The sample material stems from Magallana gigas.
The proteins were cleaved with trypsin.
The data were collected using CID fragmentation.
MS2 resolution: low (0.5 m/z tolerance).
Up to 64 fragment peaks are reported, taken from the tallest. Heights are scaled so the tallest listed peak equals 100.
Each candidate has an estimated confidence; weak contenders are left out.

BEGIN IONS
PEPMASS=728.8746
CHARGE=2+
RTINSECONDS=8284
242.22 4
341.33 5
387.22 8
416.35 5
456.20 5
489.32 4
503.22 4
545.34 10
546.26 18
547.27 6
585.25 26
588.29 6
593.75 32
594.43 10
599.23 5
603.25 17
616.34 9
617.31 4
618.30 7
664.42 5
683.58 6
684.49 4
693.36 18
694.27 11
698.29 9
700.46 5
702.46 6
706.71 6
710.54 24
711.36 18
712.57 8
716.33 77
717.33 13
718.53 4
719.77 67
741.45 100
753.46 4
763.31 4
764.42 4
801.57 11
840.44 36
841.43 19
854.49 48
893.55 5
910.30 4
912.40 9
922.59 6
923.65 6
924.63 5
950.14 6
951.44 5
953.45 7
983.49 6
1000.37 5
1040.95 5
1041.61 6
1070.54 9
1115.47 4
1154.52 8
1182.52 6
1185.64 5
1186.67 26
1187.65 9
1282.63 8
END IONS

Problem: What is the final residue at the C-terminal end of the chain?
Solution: Arginine, symbol R.

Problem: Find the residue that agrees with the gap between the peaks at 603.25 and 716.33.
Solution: It works out to 113.08, which fits leucine or isoleucine (L/I) (residue mass 113.08).

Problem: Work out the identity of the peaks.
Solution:
387.22	b3
416.35	y3
456.20	b4-H2O
545.34	y4
585.25	b5-H2O
603.25	b5
664.42	y11^2
698.29	b6-H2O
716.33	b6
717.33	b6 iso1
719.77	precursor-H2O^2
741.45	y6
854.49	y7
912.40	b8
983.49	y8
1041.61	b9
1070.54	y9
1154.52	b10
1282.63	b11

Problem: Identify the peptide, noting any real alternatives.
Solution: {"[Acetyl]-SWASELPVELQR": "99%"}

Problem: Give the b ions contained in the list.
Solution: b3, b5, b6, b8, b9, b10 and b11.

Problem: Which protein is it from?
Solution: Trafficking protein particle complex subunit 11 (CGI_10014199, K1QH15), residues 2 to 13 (other genes whose proteins hold it: 2).

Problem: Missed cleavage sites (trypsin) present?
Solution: It has none.

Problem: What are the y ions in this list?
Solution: y3, y4, y6, y7, y8, y9 and y11.